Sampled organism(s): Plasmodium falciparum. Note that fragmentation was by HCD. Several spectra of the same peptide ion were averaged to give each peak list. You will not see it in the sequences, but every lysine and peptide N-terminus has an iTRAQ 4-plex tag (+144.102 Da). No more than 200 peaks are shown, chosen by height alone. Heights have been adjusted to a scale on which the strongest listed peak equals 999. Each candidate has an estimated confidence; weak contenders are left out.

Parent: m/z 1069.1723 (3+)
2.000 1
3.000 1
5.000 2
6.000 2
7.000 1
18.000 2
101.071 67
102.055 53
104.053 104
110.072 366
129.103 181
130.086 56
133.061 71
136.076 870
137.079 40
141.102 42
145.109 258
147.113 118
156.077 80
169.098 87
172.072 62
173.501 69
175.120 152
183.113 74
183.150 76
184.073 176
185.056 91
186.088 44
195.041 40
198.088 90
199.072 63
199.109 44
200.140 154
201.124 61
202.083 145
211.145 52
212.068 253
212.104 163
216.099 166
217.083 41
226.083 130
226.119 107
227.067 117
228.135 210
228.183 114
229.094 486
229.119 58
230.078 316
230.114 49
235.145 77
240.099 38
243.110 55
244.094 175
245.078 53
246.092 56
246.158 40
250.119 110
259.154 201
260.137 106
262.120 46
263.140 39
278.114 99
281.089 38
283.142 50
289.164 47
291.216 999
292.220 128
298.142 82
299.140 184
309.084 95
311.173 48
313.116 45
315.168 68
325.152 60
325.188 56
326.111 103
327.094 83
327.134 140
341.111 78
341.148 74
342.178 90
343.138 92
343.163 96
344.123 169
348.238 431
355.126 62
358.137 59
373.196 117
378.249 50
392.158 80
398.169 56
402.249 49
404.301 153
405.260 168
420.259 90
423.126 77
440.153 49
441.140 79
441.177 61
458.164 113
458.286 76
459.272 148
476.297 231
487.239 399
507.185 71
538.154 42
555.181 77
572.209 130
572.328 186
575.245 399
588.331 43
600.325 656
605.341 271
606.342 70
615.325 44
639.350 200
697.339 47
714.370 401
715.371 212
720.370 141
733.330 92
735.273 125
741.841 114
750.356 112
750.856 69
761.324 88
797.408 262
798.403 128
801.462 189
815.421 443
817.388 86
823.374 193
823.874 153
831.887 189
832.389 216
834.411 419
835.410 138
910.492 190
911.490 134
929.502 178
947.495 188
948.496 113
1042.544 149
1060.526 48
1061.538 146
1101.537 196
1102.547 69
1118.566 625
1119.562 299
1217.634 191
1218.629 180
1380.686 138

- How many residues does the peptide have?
  The peptide has 25 residues.

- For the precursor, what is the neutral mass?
  Computed: 3204.495 Da. Method: (m/z − 1.00728) × 3.

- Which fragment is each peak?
  y(1) at 291.22, immonium Y at 136.08, b(4) at 600.33, y(9) at 1118.57, NN internal at 229.09, b(6) at 815.42, y(2) at 348.24, y(6) at 834.41, b(5) at 714.37, b(3) at 487.24, ND internal at 230.08, y(9) isotope at 1119.56, y(4) at 605.34, b(6)-H2O at 797.41, whole tag at 145.11, y(3) at 476.30, b(5) isotope at 715.37, NI internal at 228.14, b(1) at 259.15, y(9)-NH3 at 1101.54, y(10) at 1217.63, b(7)-H2O at 910.49, y(7) at 947.50, a(4) at 572.33, YY-CO internal at 299.14, y(10) isotope at 1218.63, NND internal at 344.12, NT internal at 216.10, NI-CO internal at 200.14, b(8) at 1042.54, y(3)-NH3 at 459.27, y(8) at 1061.54, ND-CO internal at 202.08, y(5) at 720.37, YY internal at 327.13, y(11) at 1380.69, y(6) isotope at 835.41, b(7)-H2O isotope at 911.49, y(1) isotope at 292.22, b(6)-H2O isotope at 798.40, DE-H2O internal at 227.07, b(2) at 373.20, y(7) isotope at 948.50, NNDN internal at 458.16, NY-CO internal at 250.12, NY internal at 278.11, IND internal at 343.16, NT-H2O internal at 198.09, NNI internal at 342.18, y(6)-NH3 at 817.39, NNY internal at 392.16, YV-CO internal at 235.15, y(3)-H2O at 458.29, DNNY internal at 507.19, y(4) isotope at 606.34, y(9)-NH3 isotope at 1102.55, immonium Q at 101.07, GN internal at 172.07, NYY internal at 441.18, DE internal at 245.08, immonium E at 102.06, b(5)-NH3 at 697.34, QG internal at 186.09, DE-CO internal at 217.08, immonium Y isotope at 137.08, YV internal at 263.14

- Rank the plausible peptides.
  1. NNNINTINNDNNYYYVGNINDEQGK - almost certain

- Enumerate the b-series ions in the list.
  b1, b2, b3, b4, b5, b6 and b8.

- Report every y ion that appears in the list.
  y1, y2, y3, y4, y5, y6, y7, y8, y9, y10 and y11.

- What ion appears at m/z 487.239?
  m/z 487.239: b(3), the first 3 residues (NNN), charge 1+.